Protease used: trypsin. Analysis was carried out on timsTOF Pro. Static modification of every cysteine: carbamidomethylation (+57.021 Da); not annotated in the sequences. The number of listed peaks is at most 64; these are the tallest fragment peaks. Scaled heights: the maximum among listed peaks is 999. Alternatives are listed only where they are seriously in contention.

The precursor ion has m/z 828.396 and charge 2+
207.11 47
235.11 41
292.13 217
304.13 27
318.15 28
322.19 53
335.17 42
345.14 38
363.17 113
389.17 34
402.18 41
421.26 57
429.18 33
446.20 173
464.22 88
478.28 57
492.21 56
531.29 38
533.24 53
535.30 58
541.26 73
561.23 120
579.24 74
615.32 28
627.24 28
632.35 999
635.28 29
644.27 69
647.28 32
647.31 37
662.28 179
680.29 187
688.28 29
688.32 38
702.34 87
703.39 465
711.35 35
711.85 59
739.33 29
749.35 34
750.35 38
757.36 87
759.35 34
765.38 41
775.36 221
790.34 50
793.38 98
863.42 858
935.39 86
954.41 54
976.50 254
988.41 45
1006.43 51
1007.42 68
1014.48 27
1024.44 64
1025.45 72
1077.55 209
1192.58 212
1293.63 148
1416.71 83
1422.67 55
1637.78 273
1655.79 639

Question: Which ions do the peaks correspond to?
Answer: a2 (207.11), b2 (235.11), b3 (292.13), y2 (322.19), internal GATD (345.14), b4 (363.17), internal ATDT (389.17), y3 (421.26), b5-H2O (446.20), b5 (464.22), y4 (478.28), y5 (535.30), b6-H2O (561.23), b6 (579.24), y6-NH3 (615.32), y6 (632.35), y12 2+ (647.31), b7-H2O (662.28), b7 (680.29), y14-H2O 2+ (702.34), y7 (703.39), y14 2+ (711.35), a8 (765.38), b8-H2O (775.36), b8 (793.38), y8 (863.42), b9-H2O (935.39), y9 (976.50), b10-H2O (1006.43), b10 (1024.44), b10 M+1 (1025.45), y10 (1077.55), y11 (1192.58), y12 (1293.63), prec (1655.79)

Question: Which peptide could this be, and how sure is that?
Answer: SFGATDTICAPGGVFR
Confidence: 0.99

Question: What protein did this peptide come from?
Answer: Vitamin B12 receptor (CCNA_01826, A0A0H3C7I0), residues 490 to 505.

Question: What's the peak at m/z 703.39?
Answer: The ion y7 accounts for m/z 703.39: the last 7 residues (APGGVFR), charge 1+.